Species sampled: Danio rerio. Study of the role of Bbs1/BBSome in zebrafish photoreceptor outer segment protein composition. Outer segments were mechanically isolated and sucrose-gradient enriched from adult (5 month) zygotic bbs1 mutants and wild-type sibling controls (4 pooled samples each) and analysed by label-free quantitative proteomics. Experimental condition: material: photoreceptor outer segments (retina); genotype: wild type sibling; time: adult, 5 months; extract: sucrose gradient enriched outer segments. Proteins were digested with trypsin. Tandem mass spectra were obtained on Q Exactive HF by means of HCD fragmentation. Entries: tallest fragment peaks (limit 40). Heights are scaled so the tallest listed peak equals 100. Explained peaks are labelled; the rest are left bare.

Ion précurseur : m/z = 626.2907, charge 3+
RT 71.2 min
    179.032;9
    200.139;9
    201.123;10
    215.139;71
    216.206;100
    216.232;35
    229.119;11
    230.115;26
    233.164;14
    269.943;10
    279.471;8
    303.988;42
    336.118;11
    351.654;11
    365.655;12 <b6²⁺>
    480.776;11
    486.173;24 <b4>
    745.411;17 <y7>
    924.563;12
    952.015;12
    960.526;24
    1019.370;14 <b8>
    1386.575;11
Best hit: HSM(ox)NPFC(cam)EIAVEEAVK - probable, 90%
Modified residues: oxidation on M3 and carbamidomethylation on C7
Theoretical neutral mass: 1875.8495 Da
Share of listed intensity explained: 13%
Protein: Electron transfer flavoprotein subunit beta (etfb, Q7ZV76)
Position in protein: 35-50